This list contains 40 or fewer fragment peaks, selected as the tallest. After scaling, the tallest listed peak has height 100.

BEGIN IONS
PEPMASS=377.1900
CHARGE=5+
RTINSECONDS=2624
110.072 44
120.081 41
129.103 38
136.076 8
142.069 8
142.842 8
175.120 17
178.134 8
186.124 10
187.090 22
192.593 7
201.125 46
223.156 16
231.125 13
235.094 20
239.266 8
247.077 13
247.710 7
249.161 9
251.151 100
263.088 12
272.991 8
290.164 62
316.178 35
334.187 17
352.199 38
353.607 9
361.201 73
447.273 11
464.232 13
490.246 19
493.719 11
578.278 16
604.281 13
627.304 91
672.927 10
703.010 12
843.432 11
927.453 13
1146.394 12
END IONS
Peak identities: 175.120 (y_1 +R), 361.201 (y_2 +W), 490.246 (y_3 +E), 627.304 (y_4 +H), 927.453 (y_7 +DGK), 464.232 (y_7++), 578.278 (y_9++ +DI), 251.151 (b_2 +HL), 352.199 (b_3 +T), 334.187 (b_3-H2O), 447.273 (b_4-H2O), 223.156 (a_2), 186.124 (int GK), 235.094 (int MM-CO), 247.077 (int MD), 263.088 (int MM), 110.072 (H immonium)
Best hit: HLTIMMDIDGKHEWR, near certain
Modified residues: none | Calculated monoisotopic mass: 1880.9026 Da | Precursor error: +5.9 ppm | Bond coverage: 8 of 14 | Protein: VIP36-like protein (LMAN2L, Q9H0V9) | Position in protein: 221-235 | Taxon: Homo sapiens | Precursor neutral mass: 1880.914 Da

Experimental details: The sample was prepared from Homo sapiens. Enzymatic digestion was performed using trypsin. Fragmentation = HCD.